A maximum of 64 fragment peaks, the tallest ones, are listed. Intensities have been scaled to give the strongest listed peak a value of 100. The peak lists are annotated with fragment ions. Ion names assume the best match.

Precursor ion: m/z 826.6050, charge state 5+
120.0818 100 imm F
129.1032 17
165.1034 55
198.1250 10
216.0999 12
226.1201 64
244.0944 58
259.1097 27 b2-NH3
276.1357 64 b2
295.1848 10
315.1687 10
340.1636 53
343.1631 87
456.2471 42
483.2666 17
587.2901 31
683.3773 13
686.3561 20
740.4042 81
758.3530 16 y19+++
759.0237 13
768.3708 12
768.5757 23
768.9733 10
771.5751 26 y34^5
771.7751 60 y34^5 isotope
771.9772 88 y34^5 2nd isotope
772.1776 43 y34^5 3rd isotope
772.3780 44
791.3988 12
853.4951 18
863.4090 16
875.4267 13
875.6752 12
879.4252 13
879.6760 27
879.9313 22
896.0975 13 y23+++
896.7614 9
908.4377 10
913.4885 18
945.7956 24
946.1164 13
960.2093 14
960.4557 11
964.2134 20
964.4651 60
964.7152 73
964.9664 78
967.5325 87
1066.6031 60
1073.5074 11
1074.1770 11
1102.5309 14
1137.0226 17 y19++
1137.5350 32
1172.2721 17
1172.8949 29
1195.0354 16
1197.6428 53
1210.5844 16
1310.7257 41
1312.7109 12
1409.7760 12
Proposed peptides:
1. FQPQNPLSGAQQFVAKDPQDDDDLKLC[Carbamidomethyl]SHTMMLPTR, tentative, 60%
Observed mass: 4127.989 Da

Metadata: The analysed material came from Homo sapiens. The sample: extract: whole proteome; method: triplex SILAC (light/medium/heavy), basic reversed-phase fractionation, Q Exactive; silac mix: light DMSO, medium lenalidomide 1 uM, heavy lenalidomide 10 uM; fraction: 16. The sample was digested using trypsin. Fragmented by HCD.